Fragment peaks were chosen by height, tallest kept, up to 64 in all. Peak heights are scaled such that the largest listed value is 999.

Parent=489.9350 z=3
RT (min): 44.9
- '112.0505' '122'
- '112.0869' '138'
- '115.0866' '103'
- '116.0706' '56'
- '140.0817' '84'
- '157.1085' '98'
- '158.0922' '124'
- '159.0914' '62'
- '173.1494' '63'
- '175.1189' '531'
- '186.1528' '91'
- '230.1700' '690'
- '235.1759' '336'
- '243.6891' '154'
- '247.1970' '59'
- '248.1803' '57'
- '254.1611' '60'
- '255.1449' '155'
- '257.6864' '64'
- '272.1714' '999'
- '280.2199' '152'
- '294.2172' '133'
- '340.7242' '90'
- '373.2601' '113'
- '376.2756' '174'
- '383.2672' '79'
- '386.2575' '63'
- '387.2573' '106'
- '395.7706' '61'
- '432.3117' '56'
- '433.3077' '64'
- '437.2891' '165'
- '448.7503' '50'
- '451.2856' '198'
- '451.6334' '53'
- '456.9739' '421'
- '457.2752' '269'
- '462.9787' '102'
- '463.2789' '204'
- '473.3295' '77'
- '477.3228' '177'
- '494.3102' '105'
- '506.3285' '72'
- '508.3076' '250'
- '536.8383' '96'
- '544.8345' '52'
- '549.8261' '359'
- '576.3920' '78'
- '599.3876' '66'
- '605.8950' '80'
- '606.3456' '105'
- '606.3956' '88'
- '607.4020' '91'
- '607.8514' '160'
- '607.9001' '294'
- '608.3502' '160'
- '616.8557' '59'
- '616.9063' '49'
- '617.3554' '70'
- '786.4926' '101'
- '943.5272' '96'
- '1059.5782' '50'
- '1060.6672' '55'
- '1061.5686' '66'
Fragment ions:
mz,ion
175.1189,y1+
272.1714,y2+
294.2172,b1++
387.2573,b2++
451.2856,b3++
508.3076,b4++
157.1085,y1-H2O+
158.0922,y1-NH3+
254.1611,y2-H2O+
255.1449,y2-NH3+
549.8261,b5-H3PO4++
457.2752,p-H3PO4+++
112.0869,immonium R-NH3
159.0914,immonium W
230.1700,cleaved tag
Match: (+229.16)-K(+229.16)WQNT(+79.97)PR
Assignment confidence: 99%
Modified residues: a TMT 6/10/11-plex tag on the N-terminus, a TMT 6/10/11-plex tag on K1 and phosphorylation on T5
Calculated monoisotopic mass: 1466.7801 Da
Precursor mass error: +2.1 ppm
Bonds covered: 6 of 6
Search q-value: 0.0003
From protein: Nucleoporin p58/p45 (NUP58, Q9BVL2)
Protein positions: 441-447
Observed mass: 1466.783 Da
Order not shown by the fragments: none

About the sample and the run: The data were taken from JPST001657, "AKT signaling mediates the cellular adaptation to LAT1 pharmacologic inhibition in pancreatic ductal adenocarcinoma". The sample analysed here came from Homo sapiens. The peptides result from digestion with trypsin. Tandem mass spectra were obtained on Q Exactive.